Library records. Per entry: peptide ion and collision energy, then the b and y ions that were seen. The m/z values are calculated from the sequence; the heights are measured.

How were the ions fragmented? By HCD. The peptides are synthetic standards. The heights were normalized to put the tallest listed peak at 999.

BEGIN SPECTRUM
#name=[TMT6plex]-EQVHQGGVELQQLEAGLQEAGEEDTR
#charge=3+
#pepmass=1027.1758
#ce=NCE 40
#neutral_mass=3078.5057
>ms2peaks
276.167,999 y2
597.309,799 b9^2
483.254,749 b7^2
586.340,639 b3
723.399,519 b4
487.271,470 b2
532.788,360 b8^2
426.232,350 b5^2
454.743,250 b6^2
777.337,230 y7
362.203,220 b4^2
717.881,220 b11^2
1204.544,220 y11
653.851,210 b10^2
1275.581,210 y12
175.119,190 y1
851.457,180 b5
1193.611,160 b9
1404.624,140 y13
359.213,120 b1
706.300,120 y6
965.500,120 b7
906.380,100 y8
1034.438,100 y9
1064.569,100 b8
781.910,90 b12^2
1517.708,90 y14
520.236,80 y4
391.194,70 y3
908.479,70 b6
1147.523,70 y10
1306.695,60 b10
1434.754,40 b11
649.279,30 y5
1645.766,30 y15
838.452,20 b13^2
1562.812,10 b12
1773.825,10 y16
END SPECTRUM

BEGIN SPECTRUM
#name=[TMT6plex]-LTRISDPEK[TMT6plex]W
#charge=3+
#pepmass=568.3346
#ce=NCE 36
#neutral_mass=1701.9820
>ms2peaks
458.277,999 b6^2
788.450,579 y4
562.355,90 y2
915.546,70 b6
300.705,40 b3^2
691.398,30 y3
343.254,20 b1
394.729,20 y4^2
400.763,20 b5^2
571.324,20 b8^2
990.509,20 y6
444.302,10 b2
1141.641,10 b8
END SPECTRUM

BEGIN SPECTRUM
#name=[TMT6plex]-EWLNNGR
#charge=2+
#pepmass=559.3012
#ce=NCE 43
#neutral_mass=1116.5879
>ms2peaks
359.213,999 b1
545.292,809 b2
175.119,729 y1
759.390,450 y6
658.376,330 b3
232.140,210 y2
772.419,200 b4
573.310,170 y5
460.226,160 y4
943.484,110 b6
346.183,100 y3
886.462,70 b5
END SPECTRUM

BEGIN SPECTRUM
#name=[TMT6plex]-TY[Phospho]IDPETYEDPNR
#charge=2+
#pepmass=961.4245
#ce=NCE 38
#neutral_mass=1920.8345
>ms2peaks
386.215,999 y3
802.359,470 b4
1120.491,320 y9
175.119,140 y1
331.218,90 b1
574.248,60 b2
687.332,50 b3
501.242,40 y4
894.395,40 y7
1536.634,40 b10
1028.454,30 b6
1235.517,20 y10
289.162,10 y2
630.284,10 y5
END SPECTRUM

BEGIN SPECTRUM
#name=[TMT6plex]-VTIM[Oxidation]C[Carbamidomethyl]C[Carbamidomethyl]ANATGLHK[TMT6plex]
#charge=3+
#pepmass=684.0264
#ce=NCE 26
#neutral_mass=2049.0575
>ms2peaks
376.276,999 y1
513.335,988 y2
784.488,669 y5
257.171,587 y2^2
392.748,505 y5^2
342.224,360 y4^2
690.406,288 b4
837.902,257 b13^2
969.568,257 y7
855.525,247 y6
626.419,237 y3
543.370,226 b3
485.288,216 y7^2
1081.504,206 b7
329.239,196 b1
850.436,196 b5
428.266,185 y6^2
861.420,165 y13^2
313.713,154 y3^2
1266.584,134 b9
1195.547,103 b8
1537.737,103 b12
680.837,93 y10^2
1010.467,93 b6
1040.605,93 y8
1424.653,82 b11
520.806,72 y8^2
600.821,72 y9^2
1367.632,72 b10
430.286,51 b2
754.354,41 y11^2
1360.666,31 y10
END SPECTRUM

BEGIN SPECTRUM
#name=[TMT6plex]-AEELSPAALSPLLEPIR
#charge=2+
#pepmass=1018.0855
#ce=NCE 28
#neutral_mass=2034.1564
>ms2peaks
759.409,999 b5
1276.762,759 y12
672.377,549 b4
559.292,430 b3
385.256,380 y3
1363.794,320 y13
430.250,230 b2
301.207,210 b1
924.551,210 y8
1111.620,200 b9
1198.652,200 b10
837.519,180 y7
998.536,170 b8
1476.878,130 y14
175.119,100 y1
927.498,90 b7
1037.635,90 y9
1108.672,90 y10
1650.915,90 b14
514.298,70 y4
1605.921,70 y15
1179.710,60 y11
1734.964,60 y16
1408.788,40 b12
END SPECTRUM

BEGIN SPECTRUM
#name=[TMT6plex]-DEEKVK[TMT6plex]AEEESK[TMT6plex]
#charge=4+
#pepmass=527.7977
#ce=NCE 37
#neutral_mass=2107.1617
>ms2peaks
376.276,999 y1
463.308,879 y2
639.869,739 y7^2
603.282,719 b3
592.350,579 y3
721.393,480 y4
506.280,430 b9^3
689.403,420 y8^2
474.240,370 b2
694.395,310 b8^2
731.377,310 b4
594.355,290 b6^2
396.573,240 b6^3
345.197,200 b1
415.727,160 b5^2
850.436,160 y5
921.473,150 y6
758.917,140 b9^2
366.192,90 b4^2
549.294,80 b10^3
232.158,60 y2^2
END SPECTRUM

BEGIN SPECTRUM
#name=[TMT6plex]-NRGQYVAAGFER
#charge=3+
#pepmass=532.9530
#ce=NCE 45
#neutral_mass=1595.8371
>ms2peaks
175.119,999 y1
650.326,599 y6
509.785,509 b7^2
474.267,400 b6^2
557.336,350 b3
579.289,320 y5
424.732,290 b5^2
508.251,230 y4
749.394,230 y7
545.304,210 b8^2
573.815,210 b9^2
343.201,190 b4^2
344.213,150 b1
250.661,120 b2^2
912.457,120 y8
848.458,100 b5
226.119,90 y3^2
1097.537,90 y10
279.172,80 b3^2
304.162,80 y2
685.394,80 b4
1146.622,70 b9
451.230,50 y3
947.526,50 b6
1018.563,40 b7
1040.516,30 y9
500.314,20 b2
711.870,20 b11^2
1089.600,20 b8
627.323,10 y11^2
647.349,10 b10^2
END SPECTRUM